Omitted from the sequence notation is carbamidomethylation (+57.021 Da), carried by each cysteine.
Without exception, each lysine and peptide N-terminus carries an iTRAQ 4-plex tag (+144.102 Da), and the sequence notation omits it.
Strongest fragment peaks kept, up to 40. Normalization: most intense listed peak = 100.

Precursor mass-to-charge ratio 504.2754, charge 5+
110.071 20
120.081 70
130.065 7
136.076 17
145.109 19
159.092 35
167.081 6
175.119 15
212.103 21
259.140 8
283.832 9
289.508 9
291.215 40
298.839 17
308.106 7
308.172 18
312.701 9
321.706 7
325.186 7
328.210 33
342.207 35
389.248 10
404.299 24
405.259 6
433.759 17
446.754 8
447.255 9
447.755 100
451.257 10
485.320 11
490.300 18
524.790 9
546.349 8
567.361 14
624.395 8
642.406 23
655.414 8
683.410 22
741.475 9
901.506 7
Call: KEHPNLFEWFCVHTLK
Confidence in the match: 99%
Elemental formula: C110[13C]9H177N28[15N]3O27S | Mass error: +1.7 ppm | Share of listed intensity explained: 71% | Backbone bonds with an ion: 9 of 15 | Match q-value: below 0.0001 | Organism: Mus musculus
Peak identities: 110.071 is H immonium | 120.081 is F immonium | 145.109 is intact tag | 159.092 is W immonium | 212.103 is internal PN | 291.215 is y1 | 298.839 is b5^3 | 308.106 is internal FC | 312.701 is y4-H2O^2 | 321.706 is y4^2 | 325.186 is internal PNL | 342.207 is b3^2 | 404.299 is y2 | 447.755 is b5^2 | 451.257 is y6^2 | 524.790 is y7^2 | 546.349 is b2 | 624.395 is y4-H2O | 642.406 is y4 | 655.414 is a3 | 683.410 is b3 | 741.475 is y5 | 901.506 is y6

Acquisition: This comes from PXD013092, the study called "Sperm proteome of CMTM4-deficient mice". The sample under study is from Mus musculus. The sample: material: sperm; itraq mix: Cmtm4 knockout and wild type. Enzymatic digestion was performed using trypsin. MS/MS acquired on Q Exactive.